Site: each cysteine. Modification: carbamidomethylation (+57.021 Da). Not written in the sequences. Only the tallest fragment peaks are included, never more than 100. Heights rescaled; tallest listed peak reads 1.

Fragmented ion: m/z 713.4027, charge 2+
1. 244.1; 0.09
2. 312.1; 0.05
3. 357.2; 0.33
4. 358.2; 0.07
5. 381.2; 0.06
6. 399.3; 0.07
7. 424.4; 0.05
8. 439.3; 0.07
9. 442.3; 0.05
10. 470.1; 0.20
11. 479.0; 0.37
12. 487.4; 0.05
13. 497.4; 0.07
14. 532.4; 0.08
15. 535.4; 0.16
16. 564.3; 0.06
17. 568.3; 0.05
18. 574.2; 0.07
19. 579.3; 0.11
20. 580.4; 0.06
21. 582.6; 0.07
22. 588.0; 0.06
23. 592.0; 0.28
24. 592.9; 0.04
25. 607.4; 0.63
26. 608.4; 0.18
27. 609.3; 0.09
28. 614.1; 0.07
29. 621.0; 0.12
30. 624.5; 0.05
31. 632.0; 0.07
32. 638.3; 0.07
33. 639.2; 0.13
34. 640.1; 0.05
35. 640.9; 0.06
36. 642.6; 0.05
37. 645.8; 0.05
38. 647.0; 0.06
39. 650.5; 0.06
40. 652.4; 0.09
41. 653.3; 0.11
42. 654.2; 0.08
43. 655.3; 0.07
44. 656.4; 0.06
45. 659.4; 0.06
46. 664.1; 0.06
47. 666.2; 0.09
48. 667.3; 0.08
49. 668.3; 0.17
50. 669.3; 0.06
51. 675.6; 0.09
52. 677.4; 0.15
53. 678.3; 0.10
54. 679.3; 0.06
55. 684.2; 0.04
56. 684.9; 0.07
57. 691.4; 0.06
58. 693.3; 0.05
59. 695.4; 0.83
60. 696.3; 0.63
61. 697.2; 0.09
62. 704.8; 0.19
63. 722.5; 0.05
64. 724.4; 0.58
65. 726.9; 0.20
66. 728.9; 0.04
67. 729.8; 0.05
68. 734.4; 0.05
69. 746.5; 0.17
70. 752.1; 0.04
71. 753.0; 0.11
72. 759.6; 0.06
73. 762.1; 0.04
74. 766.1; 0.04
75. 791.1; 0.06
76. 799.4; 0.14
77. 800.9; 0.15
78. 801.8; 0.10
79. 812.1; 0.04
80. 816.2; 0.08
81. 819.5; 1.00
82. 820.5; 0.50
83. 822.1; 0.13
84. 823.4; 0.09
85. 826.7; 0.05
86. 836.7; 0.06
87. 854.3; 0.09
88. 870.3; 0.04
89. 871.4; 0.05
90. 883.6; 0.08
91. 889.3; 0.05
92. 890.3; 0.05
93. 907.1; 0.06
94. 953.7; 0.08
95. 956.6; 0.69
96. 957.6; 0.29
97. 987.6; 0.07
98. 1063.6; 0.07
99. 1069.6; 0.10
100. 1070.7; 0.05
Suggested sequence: GWLIHPLGLYTR
ID confidence: 0.99
Runners-up: none found
Modified residues: none
Monoisotopic mass: 1424.7929 Da
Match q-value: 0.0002
Species: Equus caballus
Precursor neutral mass: 1424.791 Da
Peak annotations:
* 439.3 = y3
* 609.3 = y5
* 722.5 = y6
* 819.5 = y7
* 956.6 = y8
* 479.0 = y8 2+
* 1069.6 = y9
* 592.0 = y10 2+
* 244.1 = b2
* 357.2 = b3
* 607.4 = b5
* 987.6 = b9
* 442.3 = a4
* 579.3 = a5
* 535.4 = y9 2+ or y4-NH3
* 358.2 = b3 M+1
* 608.4 = b5 M+1
* 820.5 = y7 M+1
* 957.6 = y8 M+1
* 1070.7 = y9 M+1

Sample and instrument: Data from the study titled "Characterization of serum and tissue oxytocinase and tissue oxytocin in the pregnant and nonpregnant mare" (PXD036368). Taxonomy: Equus caballus. Proteins were cut into peptides with trypsin. Instrument of acquisition: Orbitrap Fusion. MS2 resolution: low (0.5 m/z tolerance).